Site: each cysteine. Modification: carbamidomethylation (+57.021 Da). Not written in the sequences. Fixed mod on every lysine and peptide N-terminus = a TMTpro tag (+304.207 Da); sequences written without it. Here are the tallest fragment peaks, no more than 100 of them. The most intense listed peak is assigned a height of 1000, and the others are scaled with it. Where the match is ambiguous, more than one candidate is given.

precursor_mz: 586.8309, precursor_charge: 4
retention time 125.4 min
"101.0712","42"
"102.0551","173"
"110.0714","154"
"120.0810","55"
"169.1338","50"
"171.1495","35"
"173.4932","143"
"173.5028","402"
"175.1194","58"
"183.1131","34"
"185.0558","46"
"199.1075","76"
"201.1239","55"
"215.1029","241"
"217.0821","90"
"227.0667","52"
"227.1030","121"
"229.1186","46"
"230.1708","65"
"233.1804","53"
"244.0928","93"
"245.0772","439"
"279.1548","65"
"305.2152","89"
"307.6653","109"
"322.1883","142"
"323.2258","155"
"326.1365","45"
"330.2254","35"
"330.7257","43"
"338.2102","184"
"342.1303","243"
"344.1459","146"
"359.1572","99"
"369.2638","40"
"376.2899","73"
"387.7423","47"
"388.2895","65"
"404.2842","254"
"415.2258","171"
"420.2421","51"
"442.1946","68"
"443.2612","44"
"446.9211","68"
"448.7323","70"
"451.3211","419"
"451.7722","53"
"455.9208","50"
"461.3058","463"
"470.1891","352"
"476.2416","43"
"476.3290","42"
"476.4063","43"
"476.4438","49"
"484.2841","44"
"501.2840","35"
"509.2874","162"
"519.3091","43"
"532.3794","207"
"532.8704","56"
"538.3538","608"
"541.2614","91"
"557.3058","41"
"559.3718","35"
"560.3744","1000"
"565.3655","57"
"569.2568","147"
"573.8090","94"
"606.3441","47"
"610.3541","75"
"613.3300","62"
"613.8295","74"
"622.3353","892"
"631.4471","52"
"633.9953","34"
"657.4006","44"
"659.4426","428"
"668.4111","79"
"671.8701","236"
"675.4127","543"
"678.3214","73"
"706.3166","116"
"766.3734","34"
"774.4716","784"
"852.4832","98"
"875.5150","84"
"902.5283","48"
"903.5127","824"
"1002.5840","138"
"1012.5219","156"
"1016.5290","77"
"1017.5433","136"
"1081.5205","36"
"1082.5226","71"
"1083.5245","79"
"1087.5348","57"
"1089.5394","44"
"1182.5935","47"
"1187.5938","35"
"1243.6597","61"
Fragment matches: y1 = 451.3211 | y2 = 538.3538 | y3 = 675.4127 | y3 2+ = 338.2102 | y4 2+ = 387.7423 | y5 2+ = 451.7722 | y6 2+ = 509.2874 | y7 2+ = 573.8090 | y8 = 1243.6597 | y8 2+ = 622.3353 | y8 3+ = 415.2258 | y9 2+ = 671.8701 | b1 = 404.2842 | b2 = 461.3058 | b3 = 560.3744 | b4 = 659.4426 | b5 = 774.4716 | b6 = 903.5127 | b7 = 1002.5840 | y3-H2O = 657.4006 | y5-NH3 2+ = 443.2612 | y8-H2O 2+ = 613.3300 | a1 = 376.2899 | a3 = 532.3794 | a4 = 631.4471 | a6 = 875.5150 | PE-CO internal = 199.1075 | EV-CO internal = 201.1239 | VD internal = 215.1029 | DE-CO internal = 217.0821 | DE-H2O internal = 227.0667 | PE internal = 227.1030 | EV internal = 229.1186 | DQ internal = 244.0928 | DE internal = 245.0772 | VDE-H2O internal = 326.1365 | PED internal = 342.1303 | VDE internal = 344.1459 | PEDQ internal = 470.1891 | PEDQV internal = 569.2568 | PEDQVH internal = 706.3166 | imm(Q) = 101.0712 | imm(E) = 102.0551 | imm(H) = 110.0714 | tag ion = 305.2152 | y8-H2O 2+ M+1 = 613.8295
Candidates, best first:
1) VGVVDEVVPEDQVHSK [confident, 99%]
Modifications: only the fixed ones | Molecular formula: C91[13C]14H172N22[15N]4O33 | Calculated mass: 2343.2931 Da | Mass error: +0.6 ppm | Bonds covered: 15 of 15 | Organism: Mus musculus | Residues the ladder does not order: none

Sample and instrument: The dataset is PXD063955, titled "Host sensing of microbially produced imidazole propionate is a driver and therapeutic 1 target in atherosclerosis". Material from Mus musculus was analysed. The protease here was trypsin. Data were collected with HCD fragmentation on Orbitrap Fusion.